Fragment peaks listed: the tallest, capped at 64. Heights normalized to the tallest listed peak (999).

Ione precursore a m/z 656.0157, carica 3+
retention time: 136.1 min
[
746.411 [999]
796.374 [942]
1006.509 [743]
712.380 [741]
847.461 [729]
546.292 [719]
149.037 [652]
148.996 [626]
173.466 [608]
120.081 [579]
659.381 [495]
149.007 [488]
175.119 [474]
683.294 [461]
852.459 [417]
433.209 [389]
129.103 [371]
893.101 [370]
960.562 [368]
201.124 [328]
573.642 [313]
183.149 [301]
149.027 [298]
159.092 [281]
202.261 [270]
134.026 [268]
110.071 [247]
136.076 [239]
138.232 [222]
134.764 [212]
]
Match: IAAEHC[Carboxymethyl]IPLLTSLLEER, probability 99%
PTMs: carboxymethylation on C6 | Formula: C86H144N22O28S | Mass error: +0.6 ppm | Matched intensity: 49% | Backbone bonds with an ion: 9 of 16 | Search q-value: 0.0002 | Protein: Exportin-4 (XPO4, Q9C0E2) | Protein's organism: Homo sapiens | Precursor neutral mass: 1965.025 Da
Interpreted peaks:
110.071	imm H
175.119	y1
201.124	SL internal
433.209	y3
546.292	y4
659.381	y5
683.294	b6
746.411	y6
796.374	b7
847.461	y7
960.562	y8
1006.509	b9

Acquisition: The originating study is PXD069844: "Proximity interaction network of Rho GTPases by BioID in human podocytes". Sample: Homo sapiens. Conditions of this sample: material: immortalized podocytes, streptavidin pulldown. Peptides were produced with trypsin as the protease. Tandem mass spectra were obtained on Orbitrap Fusion.